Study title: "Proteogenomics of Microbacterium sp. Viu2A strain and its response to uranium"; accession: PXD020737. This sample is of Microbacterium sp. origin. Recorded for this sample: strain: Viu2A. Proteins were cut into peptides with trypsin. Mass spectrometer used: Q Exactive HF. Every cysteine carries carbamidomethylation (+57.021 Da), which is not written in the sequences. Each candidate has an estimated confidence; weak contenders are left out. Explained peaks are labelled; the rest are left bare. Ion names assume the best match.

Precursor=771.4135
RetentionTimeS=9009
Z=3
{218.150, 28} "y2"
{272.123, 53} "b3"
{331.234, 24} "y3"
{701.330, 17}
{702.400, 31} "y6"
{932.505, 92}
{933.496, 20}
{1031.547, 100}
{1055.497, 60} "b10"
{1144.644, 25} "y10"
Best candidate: AAEIQDDLAQILVTEEEILAK
Confidence in the match: strong, 90%
Mods: none
Formula: C101H170N24O37
Calculated mass: 2311.2159 Da
Error: +1.2 ppm
Explained intensity: 49%
Bonds covered: 6 of 20
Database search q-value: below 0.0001
Protein: Hypoxanthine phosphoribosyltransferase (hpt, A0ACD4B724)
Precursor neutral mass: 2311.219 Da